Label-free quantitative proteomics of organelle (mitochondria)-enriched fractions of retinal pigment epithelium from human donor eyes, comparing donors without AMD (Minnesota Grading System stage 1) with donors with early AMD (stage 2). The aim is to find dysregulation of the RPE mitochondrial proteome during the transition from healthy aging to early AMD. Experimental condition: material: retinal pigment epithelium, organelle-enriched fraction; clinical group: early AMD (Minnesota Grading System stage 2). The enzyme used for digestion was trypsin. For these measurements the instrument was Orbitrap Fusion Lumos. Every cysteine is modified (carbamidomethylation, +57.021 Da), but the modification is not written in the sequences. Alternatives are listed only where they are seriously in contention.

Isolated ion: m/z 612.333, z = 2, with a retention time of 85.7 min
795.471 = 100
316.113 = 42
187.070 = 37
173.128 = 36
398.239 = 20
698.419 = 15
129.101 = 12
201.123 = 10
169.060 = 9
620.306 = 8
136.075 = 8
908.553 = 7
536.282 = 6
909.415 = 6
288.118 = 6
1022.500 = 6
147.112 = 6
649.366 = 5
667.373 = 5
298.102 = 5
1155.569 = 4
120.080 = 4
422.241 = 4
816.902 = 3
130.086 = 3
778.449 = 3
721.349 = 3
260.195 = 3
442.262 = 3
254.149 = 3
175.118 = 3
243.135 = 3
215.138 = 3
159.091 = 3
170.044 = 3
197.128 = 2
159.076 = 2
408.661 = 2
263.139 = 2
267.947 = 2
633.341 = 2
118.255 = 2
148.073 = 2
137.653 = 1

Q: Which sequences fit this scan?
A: [Acetyl]-SGELPPNINIK
Certainty: 0.99

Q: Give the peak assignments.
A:
795.471 → y7
316.113 → b3
187.070 → b2
398.239 → y7(2+)
698.419 → y6
129.101 → y1-H2O
169.060 → b2-H2O
908.553 → y8
536.282 → PPNIN internal
288.118 → a3
147.112 → y1
649.366 → PPNINI internal
298.102 → b3-H2O
422.241 → LPPN internal
130.086 → y1-NH3
778.449 → y7-NH3
260.195 → y2
243.135 → EL internal
215.138 → EL-CO internal
159.076 → a2

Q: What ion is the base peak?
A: What appears at m/z 795.471 is y7, namely the last 7 residues (PPNINIK), charge 1+.

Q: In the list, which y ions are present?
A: y1, y2, y6, y7 and y8.

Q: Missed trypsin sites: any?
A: No site was missed.